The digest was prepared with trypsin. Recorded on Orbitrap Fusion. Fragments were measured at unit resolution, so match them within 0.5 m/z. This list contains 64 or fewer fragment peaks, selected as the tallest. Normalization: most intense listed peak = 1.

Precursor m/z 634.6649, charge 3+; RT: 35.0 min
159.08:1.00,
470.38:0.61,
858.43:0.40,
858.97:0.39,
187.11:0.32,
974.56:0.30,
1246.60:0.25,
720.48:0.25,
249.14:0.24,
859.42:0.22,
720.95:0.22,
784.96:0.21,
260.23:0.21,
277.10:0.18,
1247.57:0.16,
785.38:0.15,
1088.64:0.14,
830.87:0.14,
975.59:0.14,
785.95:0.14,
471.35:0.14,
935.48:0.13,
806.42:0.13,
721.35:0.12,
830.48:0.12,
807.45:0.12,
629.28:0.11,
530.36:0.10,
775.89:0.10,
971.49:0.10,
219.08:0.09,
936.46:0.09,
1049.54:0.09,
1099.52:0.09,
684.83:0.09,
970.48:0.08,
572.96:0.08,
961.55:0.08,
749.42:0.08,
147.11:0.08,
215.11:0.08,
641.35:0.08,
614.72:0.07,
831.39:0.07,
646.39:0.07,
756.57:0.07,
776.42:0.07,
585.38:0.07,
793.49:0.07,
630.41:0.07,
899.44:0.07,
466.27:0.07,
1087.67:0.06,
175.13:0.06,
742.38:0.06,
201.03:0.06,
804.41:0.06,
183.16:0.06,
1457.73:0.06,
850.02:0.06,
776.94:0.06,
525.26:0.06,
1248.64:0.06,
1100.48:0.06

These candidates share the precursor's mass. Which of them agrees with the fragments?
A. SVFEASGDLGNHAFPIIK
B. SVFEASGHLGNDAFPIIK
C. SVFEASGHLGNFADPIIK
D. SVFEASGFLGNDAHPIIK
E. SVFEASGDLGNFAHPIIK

Option C: SVFEASGHLGNFADPIIK. Matched ions (b and y): 10 for A, 12 for B, 14 for C, 10 for D and 10 for E.

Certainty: 99%
Interpreted peaks:
147.11  y1
260.23  y2
470.38  y4
585.38  y5
974.56  y9
1087.67  y10
641.35  y12++
684.83  y13++
720.48  y14++
784.96  y15++
858.43  y16++
572.96  y16+++
187.11  b2
1099.52  b11
1246.60  b12
775.89  y15-H2O++
756.57  b15-H2O++
159.08  a2
471.35  y4 M+1
975.59  y9 M+1
1100.48  b11 M+1
1247.57  b12 M+1